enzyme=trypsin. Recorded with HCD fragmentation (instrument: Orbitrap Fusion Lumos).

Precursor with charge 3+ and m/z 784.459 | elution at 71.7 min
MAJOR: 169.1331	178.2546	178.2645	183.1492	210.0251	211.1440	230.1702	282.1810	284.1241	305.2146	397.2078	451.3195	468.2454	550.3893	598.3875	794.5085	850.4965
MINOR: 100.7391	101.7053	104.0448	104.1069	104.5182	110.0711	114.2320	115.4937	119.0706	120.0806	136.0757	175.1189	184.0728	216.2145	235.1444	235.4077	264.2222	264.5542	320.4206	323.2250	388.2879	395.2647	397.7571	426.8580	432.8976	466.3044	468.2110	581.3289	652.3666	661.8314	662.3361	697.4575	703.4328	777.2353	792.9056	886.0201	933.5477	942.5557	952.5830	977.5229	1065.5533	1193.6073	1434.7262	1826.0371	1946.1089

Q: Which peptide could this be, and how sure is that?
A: ADPLALAAEK(tmtpro)DGTPVFK(tmtpro)
Estimated confidence: 99%

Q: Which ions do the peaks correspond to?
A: 451.3195 is y1 | 598.3875 is y2 | 697.4575 is y3 | 794.5085 is y4 | 397.7571 is y4²⁺ | 952.5830 is y6 | 850.4965 is y10²⁺ | 886.0201 is y11²⁺ | 942.5557 is y12²⁺ | 284.1241 is b3 | 397.2078 is b4 | 468.2454 is b5 | 581.3289 is b6 | 652.3666 is b7 | 933.5477 is y12-H2O²⁺ | 183.1492 is int PL-CO | 211.1440 is int PL | 282.1810 is int PLA | 395.2647 is int PLAL | 466.3044 is int PLALA | 120.0806 is imm(F) | 305.2146 is tag ion

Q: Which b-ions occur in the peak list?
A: b3, b4, b5, b6 and b7.

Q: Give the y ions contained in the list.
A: y1, y2, y3, y4, y6, y10, y11 and y12.